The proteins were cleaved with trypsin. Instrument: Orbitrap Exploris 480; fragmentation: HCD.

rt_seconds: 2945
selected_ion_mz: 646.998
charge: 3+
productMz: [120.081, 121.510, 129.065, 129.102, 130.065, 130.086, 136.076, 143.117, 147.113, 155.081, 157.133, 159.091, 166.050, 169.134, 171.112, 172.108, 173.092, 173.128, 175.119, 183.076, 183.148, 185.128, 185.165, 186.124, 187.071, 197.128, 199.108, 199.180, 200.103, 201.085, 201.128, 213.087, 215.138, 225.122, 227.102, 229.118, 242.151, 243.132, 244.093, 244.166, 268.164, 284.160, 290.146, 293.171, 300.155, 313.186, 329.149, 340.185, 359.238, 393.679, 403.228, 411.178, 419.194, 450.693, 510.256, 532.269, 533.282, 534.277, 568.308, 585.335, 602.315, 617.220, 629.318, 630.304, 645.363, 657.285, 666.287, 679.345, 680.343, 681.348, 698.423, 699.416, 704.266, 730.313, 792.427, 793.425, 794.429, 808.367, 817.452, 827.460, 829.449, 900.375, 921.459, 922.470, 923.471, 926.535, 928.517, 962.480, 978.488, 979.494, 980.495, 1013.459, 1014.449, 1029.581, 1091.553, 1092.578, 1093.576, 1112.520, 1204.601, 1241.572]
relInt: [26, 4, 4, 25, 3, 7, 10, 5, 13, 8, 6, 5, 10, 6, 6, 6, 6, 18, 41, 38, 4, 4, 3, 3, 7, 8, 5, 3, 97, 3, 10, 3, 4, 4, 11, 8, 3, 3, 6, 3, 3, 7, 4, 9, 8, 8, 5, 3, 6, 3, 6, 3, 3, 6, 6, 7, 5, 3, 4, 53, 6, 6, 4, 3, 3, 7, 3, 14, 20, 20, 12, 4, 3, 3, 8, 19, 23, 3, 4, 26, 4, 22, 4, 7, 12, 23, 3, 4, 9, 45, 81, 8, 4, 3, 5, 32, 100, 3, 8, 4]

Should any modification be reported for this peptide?
Yes, list oxidation on M6.

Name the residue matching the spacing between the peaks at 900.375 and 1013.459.
gap=113.084; residue=leucine or isoleucine (L/I); residue mass=113.084

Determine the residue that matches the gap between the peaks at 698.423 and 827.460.
It works out to 129.037, which fits glutamate (E) (residue mass 129.043).

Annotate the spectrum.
{"175.119": "y1 +R", "359.238": "y3 +IA", "585.335": "y5 +PE", "293.171": "y5++", "698.423": "y6 +L", "827.460": "y7 +E", "926.535": "y8 +V", "921.459": "y16++", "197.128": "b2 +PV", "284.160": "b3 +S", "510.256": "b5 +PE", "657.285": "b6 +M(ox)", "900.375": "b8 +QD", "1013.459": "b9 +I", "1112.520": "b10 +V", "1241.572": "b11 +E", "568.308": "y5-NH3", "169.134": "a2", "340.185": "internal ELP", "617.220": "internal PEM(ox)QD"}

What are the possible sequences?
PVSPEM(ox)QDIVELPEIAR (0.99)

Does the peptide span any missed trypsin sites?
Zero.

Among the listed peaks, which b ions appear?
b2, b3, b5, b6, b8, b9, b10 and b11.